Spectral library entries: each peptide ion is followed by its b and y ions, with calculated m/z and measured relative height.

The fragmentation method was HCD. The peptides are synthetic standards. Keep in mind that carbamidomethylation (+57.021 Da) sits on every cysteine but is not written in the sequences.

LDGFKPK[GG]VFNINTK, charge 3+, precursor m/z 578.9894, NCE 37
147.113 47 y1
229.118 40 b2
248.160 42 y2
286.140 8 b3
362.203 41 y3
475.287 17 y4
587.833 50 y9 2+
589.330 49 y5
651.880 26 y10 2+
736.399 51 y6
753.925 17 y12 2+
811.438 24 y13 2+
835.467 22 y7
1077.605 9 y8
1174.658 100 y9

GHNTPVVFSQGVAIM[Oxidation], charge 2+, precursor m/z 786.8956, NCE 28
166.053 100 y1
195.088 8 b2
279.137 70 y2
309.131 5 b3
350.174 43 y3
410.178 23 b4
426.722 1 b8 2+
449.243 5 y4
470.238 1 b9 2+
506.264 8 y5
534.267 2 b10 2+
562.778 23 b11 2+
606.299 15 b6
612.312 14 b12 2+
634.323 8 y6
647.831 21 b13 2+
704.373 6 b14 2+
705.368 32 b7
721.355 10 y7
852.436 21 b8
868.423 8 y8
939.468 6 b9
967.492 2 y9
1067.527 10 b10
1124.548 11 b11
1163.613 3 y11
1223.617 24 b12
1294.654 29 b13
1407.738 10 b14

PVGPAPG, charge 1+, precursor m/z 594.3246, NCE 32
173.092 100 y2
197.128 9 b2
244.129 9 y3
254.150 17 b3
341.182 12 y4
351.203 8 b4
398.203 31 y5
422.240 51 b5

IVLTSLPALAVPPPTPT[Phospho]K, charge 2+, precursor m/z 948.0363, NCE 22
326.244 5 b3
425.180 6 y3
427.292 5 b4
514.324 13 b5
627.408 48 b6
785.418 6 y15 2+
817.386 98 y7
891.494 5 y17 2+
916.454 16 y8
979.619 8 b10
987.491 10 y9
1078.687 27 b11
1100.575 6 y10
1268.665 100 y12
1381.749 6 y13

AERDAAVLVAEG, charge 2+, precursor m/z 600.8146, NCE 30
201.087 40 b2
205.082 13 y2
276.119 20 y3
357.188 9 b3
375.187 4 y4
413.725 49 b8 2+
463.259 27 b9 2+
488.271 2 y5
498.777 5 b10 2+
543.252 1 b5
614.289 7 b6
713.358 50 b7
826.442 100 b8
925.510 51 b9
996.547 31 b10

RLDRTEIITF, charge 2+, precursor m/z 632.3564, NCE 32
166.086 66 y1
267.134 61 y2
385.219 61 b3
386.209 99 b6 2+
442.751 70 b7 2+
499.293 100 b8 2+
549.817 82 b9 2+
879.493 46 y7
1107.604 22 y9

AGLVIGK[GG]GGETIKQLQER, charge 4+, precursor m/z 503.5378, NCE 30
129.066 6 b2
175.119 5 y1
242.150 33 b3
304.162 3 y2
341.218 13 b4
401.233 7 y6 2+
432.220 6 y3
454.302 2 b5
457.775 3 y7 2+
500.942 20 y12 3+
508.298 8 y8 2+
519.950 30 y13 3+
545.304 9 y4
557.644 52 y14 3+
572.820 3 y9 2+
590.667 13 y15 3+
601.330 9 y10 2+
628.362 3 y16 3+
629.841 78 y11 2+
647.369 3 y17 3+
673.363 16 y5
750.910 23 y12 2+
779.421 100 y13 2+
801.458 11 y6
835.963 31 y14 2+
885.497 7 y15 2+
914.542 2 y7
1015.589 2 y8
1258.675 2 y11

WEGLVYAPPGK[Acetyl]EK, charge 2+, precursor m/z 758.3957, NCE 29
147.113 4 y1
316.129 16 b2
373.151 23 b3
486.235 11 b4
503.282 1 y4
585.303 5 b5
600.335 8 y5
697.388 100 y6
748.366 1 b6
768.425 29 y7
819.404 4 b7
931.488 51 y8
1030.557 33 y9
1143.641 4 y10
1200.662 18 y11
1329.705 2 y12